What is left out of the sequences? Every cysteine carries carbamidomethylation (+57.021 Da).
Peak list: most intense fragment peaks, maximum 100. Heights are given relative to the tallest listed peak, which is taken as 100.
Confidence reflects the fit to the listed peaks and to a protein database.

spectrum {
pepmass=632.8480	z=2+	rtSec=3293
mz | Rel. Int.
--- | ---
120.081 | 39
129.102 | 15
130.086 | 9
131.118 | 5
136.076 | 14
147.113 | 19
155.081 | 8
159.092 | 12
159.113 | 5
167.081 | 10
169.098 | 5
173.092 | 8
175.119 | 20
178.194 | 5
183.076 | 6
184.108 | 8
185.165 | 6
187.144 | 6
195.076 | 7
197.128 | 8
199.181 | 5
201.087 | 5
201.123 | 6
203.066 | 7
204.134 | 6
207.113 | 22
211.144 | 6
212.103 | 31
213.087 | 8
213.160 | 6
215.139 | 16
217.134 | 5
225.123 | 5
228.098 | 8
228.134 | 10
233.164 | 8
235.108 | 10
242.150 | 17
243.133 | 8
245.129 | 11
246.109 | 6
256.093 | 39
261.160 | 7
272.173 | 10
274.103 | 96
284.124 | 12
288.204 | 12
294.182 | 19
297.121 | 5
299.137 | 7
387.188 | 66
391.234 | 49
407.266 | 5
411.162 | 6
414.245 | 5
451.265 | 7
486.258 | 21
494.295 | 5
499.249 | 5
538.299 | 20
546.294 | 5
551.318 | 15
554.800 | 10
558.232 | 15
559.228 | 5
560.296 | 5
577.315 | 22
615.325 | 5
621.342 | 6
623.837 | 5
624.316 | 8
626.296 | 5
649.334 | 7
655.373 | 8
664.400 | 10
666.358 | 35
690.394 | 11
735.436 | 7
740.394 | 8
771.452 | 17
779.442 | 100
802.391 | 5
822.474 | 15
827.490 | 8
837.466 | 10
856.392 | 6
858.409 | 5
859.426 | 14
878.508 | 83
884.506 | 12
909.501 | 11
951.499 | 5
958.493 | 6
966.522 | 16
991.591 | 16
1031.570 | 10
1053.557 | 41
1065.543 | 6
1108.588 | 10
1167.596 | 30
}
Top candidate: [Formyl]-SSALVIQSYIR
Assignment confidence: moderate, 80%
Lower-ranked matches: S[Formyl]SALVIQSYIR [very low, 5%]; SS[Formyl]ALVIQSYIR [very low, 5%]
Protein match: Unconventional myosin-Ib (MYO1B, O43795)
Location: 752-762
Species: Homo sapiens
Observed mass: 1263.681 Da
Ions assigned for the leading candidate: 779.442 is y6 | 274.103 is b3 | 878.508 is y7 | 387.188 is b4 | 256.093 is b3-H2O | 666.358 is y5 | 486.258 is b5 | 175.119 is y1 | 538.299 is y4 | 991.591 is y8 | 136.076 is imm Y | 288.204 is y2 | 203.066 is b2 | 649.334 is y5-NH3 | 451.265 is y3 | 246.109 is a3 | 623.837 is precursor-H2O(2+)

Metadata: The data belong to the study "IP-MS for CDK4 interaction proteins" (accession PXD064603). The origin of the sample is Homo sapiens. Flag immunoprecipitation-mass spectrometry was used to find proteins that interact with CDK4, seeking deubiquitinases that control CDK4 stability. HEK-293T cells were transfected with Flag-tagged CDK4 or an empty Flag vector and the anti-Flag pull-downs were compared. Sample conditions: strain: HEK-293T; material: cells; genotype: Flag empty vector; treatment: anti-Flag immunoprecipitation; time: 48 h after transfection; extract: Flag M2-agarose pull-down, SDS-PAGE. The protease used was trypsin. Instrument used: Orbitrap Fusion Lumos. Fragmentation used: HCD.